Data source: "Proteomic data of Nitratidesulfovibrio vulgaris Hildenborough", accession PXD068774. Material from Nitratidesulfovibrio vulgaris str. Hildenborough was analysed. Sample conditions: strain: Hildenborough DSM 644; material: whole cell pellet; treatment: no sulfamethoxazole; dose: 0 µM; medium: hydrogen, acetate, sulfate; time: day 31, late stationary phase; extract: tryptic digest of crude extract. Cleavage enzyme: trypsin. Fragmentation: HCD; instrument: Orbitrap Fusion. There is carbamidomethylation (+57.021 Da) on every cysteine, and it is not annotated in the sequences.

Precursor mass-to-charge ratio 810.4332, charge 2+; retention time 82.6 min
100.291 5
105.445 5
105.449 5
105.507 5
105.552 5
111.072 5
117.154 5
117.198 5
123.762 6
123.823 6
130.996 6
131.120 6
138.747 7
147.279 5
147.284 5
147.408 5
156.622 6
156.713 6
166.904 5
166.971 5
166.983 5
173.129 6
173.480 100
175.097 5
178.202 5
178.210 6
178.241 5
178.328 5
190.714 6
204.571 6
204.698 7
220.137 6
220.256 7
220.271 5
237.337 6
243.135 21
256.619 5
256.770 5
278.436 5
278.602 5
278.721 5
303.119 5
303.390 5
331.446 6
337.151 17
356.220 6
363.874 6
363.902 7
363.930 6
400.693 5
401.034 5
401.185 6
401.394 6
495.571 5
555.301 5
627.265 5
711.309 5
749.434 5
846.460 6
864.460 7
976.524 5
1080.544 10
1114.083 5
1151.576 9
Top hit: LELIASEN[Deamidated]FVSAAVR
Chance of being right: 0.75
Other possibilities: nothing close
Peaks accounted for: 243.135: b2, 356.220: b3, 749.434: y7, 864.460: y8, 1080.544: y10, 1151.576: y11